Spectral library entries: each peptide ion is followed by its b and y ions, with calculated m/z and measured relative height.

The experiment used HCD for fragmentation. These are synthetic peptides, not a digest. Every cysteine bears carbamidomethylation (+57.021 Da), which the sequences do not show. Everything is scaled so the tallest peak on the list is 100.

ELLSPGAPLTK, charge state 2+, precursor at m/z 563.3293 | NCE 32
-----
147.113	2 <y1>
243.134	45 <b2>
248.160	6 <y2>
342.208	50 <y7++>
356.218	8 <b3>
385.724	8 <y8++>
443.250	4 <b4>
458.297	35 <y4>
529.334	5 <y5>
586.356	14 <y6>
683.409	100 <y7>
770.441	43 <y8>
883.525	19 <y9>
-----

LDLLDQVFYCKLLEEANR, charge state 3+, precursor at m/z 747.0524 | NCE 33
-----
175.119	29 <y1>
229.118	80 <b2>
342.202	62 <b3>
360.199	20 <y3>
489.242	22 <y4>
566.793	6 <y9++>
618.284	49 <y5>
648.324	27 <y10++>
721.858	41 <y11++>
731.368	57 <y6>
771.393	25 <y12++>
811.437	4 <b13++>
835.422	26 <y13++>
844.452	55 <y7>
892.935	100 <y14++>
949.477	47 <y15++>
972.547	30 <y8>
1006.019	24 <y16++>
1063.533	26 <y17++>
1132.578	30 <y9>
1295.641	32 <y10>
1442.710	31 <y11>
-----

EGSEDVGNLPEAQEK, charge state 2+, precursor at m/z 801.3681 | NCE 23
-----
276.155	10 <y2>
404.214	7 <y3>
475.251	10 <y4>
518.173	10 <b5>
617.241	17 <b6>
674.263	3 <b7>
701.346	100 <y6>
788.306	3 <b8>
814.430	23 <y7>
901.390	20 <b9>
928.473	10 <y8>
985.495	77 <y9>
1084.563	13 <y10>
1199.590	17 <y11>
-----

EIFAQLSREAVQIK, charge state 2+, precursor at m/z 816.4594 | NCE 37
-----
147.113	93 <y1>
243.134	100 <b2>
260.197	69 <y2>
388.255	26 <y3>
390.202	39 <b3>
461.239	17 <b4>
473.261	4 <b8++>
487.324	12 <y4>
537.783	36 <b9++>
573.301	5 <b10++>
589.298	4 <b5>
695.396	19 <y12++>
843.505	7 <y7>
930.537	51 <y8>
945.515	16 <b8>
1043.621	57 <y9>
1074.558	20 <b9>
1145.595	63 <b10>
1171.679	47 <y10>
1242.716	62 <y11>
1244.663	99 <b11>
1372.722	84 <b12>
1389.785	48 <y12>
-----

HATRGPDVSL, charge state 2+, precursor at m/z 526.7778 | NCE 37
-----
110.071	68 <immonium H>
132.102	11 <y1>
209.103	25 <b2>
219.134	16 <y2>
310.667	1 <b6++>
368.180	100 <b7++>
417.714	11 <b8++>
461.230	10 <b9++>
466.252	3 <b4>
523.274	2 <b5>
735.353	41 <b7>
743.405	2 <y7>
834.422	7 <b8>
844.452	20 <y8>
915.489	33 <y9>
921.454	3 <b9>
-----

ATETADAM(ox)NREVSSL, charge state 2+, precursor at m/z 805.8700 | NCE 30
-----
132.102	21 <y1>
173.092	65 <b2>
219.134	75 <y2>
302.135	23 <b3>
306.166	39 <y3>
403.182	41 <b4>
474.219	13 <b5>
539.235	5 <b10++>
589.246	14 <b6>
603.756	29 <b11++>
653.291	6 <b12++>
660.284	5 <b7>
690.378	18 <y6>
804.421	40 <y7>
951.456	42 <y8>
1022.494	60 <y9>
1077.463	12 <b10>
1137.521	100 <y10>
1206.505	29 <b11>
1208.558	70 <y11>
1305.574	47 <b12>
1309.605	56 <y12>
1392.606	10 <b13>
1438.648	14 <y13>
-----

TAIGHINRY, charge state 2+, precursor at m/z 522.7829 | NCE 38
-----
173.092	36 <b2>
182.081	7 <y1>
338.182	5 <y2>
351.688	34 <y5++>
380.198	33 <y6++>
432.246	2 <b8++>
436.741	13 <y7++>
452.225	24 <y3>
472.259	5 <y8++>
480.257	4 <b5>
565.309	52 <y4>
702.368	23 <y5>
759.390	100 <y6>
872.474	34 <y7>
943.511	4 <y8>
-----

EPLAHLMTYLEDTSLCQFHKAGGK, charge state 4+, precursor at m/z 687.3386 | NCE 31
-----
147.113	11 <y1>
204.134	9 <y2>
227.103	5 <b2>
261.156	26 <y3>
332.193	29 <y4>
436.741	2 <y8++>
445.228	3 <y12+++>
460.288	18 <y5>
516.756	22 <y9++>
528.763	3 <b9++>
548.283	2 <b5>
573.298	22 <y10++>
585.305	4 <b10++>
597.347	18 <y6>
616.814	32 <y11++>
652.316	3 <y17+++>
661.367	2 <b6>
667.338	54 <y12++>
707.340	3 <b12++>
724.851	79 <y13++>
744.415	19 <y7>
789.372	100 <y14++>
792.407	6 <b7>
803.056	3 <y21+++>
845.914	37 <y15++>
872.474	15 <y8>
893.455	8 <b8>
927.446	12 <y16++>
977.970	3 <y17++>
1032.504	20 <y9>
1056.518	7 <b9>
1145.588	9 <y10>
1232.620	6 <y11>
1260.622	2 <y22++>
-----

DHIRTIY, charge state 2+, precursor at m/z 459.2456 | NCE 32
-----
182.081	29 <y1>
253.093	75 <b2>
261.643	13 <b4++>
295.165	3 <y2>
312.167	38 <b5++>
333.203	2 <y5++>
366.177	7 <b3>
368.709	12 <b6++>
401.732	39 <y6++>
522.278	8 <b4>
552.314	34 <y4>
623.326	28 <b5>
665.398	100 <y5>
736.410	12 <b6>
-----

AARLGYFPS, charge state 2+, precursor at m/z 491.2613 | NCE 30
-----
203.103	100 <y2>
299.183	2 <b3>
350.171	5 <y3>
390.214	2 <b7++>
469.288	2 <b5>
632.352	24 <b6>
779.420	88 <b7>
839.441	1 <y7>
-----

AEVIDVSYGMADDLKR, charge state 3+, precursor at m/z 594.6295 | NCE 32
-----
175.119	11 <y1>
201.087	100 <b2>
300.155	31 <b3>
303.214	3 <y2>
359.198	2 <y6++>
413.239	2 <b4>
416.298	9 <y3>
424.718	2 <y7++>
453.229	12 <y8++>
528.266	2 <b5>
531.325	11 <y4>
534.761	18 <y9++>
578.277	37 <y10++>
627.811	20 <y11++>
646.352	12 <y5>
685.324	39 <y12++>
717.389	25 <y6>
741.867	26 <y13++>
791.401	13 <y14++>
848.429	12 <y7>
855.922	1 <y15++>
905.451	56 <y8>
1068.514	21 <y9>
1155.546	33 <y10>
1254.615	4 <y11>
1369.642	8 <y12>
-----

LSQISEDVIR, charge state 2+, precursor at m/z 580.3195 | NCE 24
-----
175.119	9 <y1>
201.123	14 <b2>
288.203	7 <y2>
329.182	42 <b3>
359.690	5 <y6++>
387.271	5 <y3>
442.266	17 <b4>
480.261	35 <y8++>
502.298	12 <y4>
523.777	16 <y9++>
529.298	3 <b5>
631.341	17 <y5>
718.373	100 <y6>
831.457	53 <y7>
872.436	1 <b8>
959.516	13 <y8>
1046.548	11 <y9>
-----

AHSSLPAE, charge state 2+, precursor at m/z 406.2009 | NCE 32
-----
148.060	100 <y1>
209.103	59 <b2>
219.098	20 <y2>
296.135	24 <b3>
297.156	2 <b6++>
316.150	31 <y3>
383.167	31 <b4>
496.251	100 <b5>
593.304	5 <b6>
664.341	3 <b7>
-----

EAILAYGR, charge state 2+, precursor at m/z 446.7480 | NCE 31
-----
175.119	8 <y1>
201.087	27 <b2>
232.140	10 <y2>
290.166	1 <y5++>
314.171	7 <b3>
395.204	38 <y3>
466.241	100 <y4>
579.325	90 <y5>
692.409	22 <y6>
763.446	3 <y7>
-----